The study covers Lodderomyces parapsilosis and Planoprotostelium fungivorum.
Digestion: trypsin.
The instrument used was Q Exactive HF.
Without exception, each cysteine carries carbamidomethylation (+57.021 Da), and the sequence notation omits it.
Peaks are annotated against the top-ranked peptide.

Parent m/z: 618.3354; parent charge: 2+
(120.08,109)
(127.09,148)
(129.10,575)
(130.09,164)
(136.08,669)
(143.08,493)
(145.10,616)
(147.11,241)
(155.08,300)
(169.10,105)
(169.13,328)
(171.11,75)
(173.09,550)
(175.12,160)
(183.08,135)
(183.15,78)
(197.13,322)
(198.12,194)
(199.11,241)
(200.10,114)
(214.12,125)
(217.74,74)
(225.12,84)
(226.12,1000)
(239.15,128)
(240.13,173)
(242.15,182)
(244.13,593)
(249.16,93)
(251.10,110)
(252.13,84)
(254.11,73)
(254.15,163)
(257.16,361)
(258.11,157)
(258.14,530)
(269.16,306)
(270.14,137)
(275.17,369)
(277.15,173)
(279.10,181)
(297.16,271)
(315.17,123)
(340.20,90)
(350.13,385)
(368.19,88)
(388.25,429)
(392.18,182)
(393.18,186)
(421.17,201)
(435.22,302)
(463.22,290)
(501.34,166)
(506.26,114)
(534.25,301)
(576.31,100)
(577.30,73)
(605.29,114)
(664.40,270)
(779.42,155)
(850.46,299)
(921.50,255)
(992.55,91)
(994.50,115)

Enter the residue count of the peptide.
Residues: 12.

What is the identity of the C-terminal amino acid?
That is lysine (K).

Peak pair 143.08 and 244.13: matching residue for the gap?
Measured gap 101.05 versus residue mass 101.05: a match to threonine (T).

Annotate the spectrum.
y1 +K 147.11, y2 +Q 275.17, y3 +I 388.25, y4 +L 501.34, y5 +Y 664.40, y6 +D 779.42, y7 +A 850.46, y8 +A 921.50, y9 +A 992.55, b2 +AA 143.08, b3 +T 244.13, b4 +A 315.17, y1-H2O 129.10, y1-NH3 130.09, y2-H2O 257.16, y2-NH3 258.14, b3-H2O 226.12, b4-H2O 297.16, b5-H2O 368.19, internal-AT-CO 145.10, internal-AT-H2O 155.08, internal-AT 173.09, internal-AAA 214.12, internal-IQ 242.15, internal-YL-CO 249.16, internal-DY-CO 251.10, internal-AAD 258.11, internal-YL 277.15, internal-DY 279.10, internal-ADY 350.13, internal-DYL 392.18, internal-AADY 421.17, internal-ADYL 463.22, imm Y 136.08

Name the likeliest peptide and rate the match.
AATAAADYLIQK
Match confidence: almost certain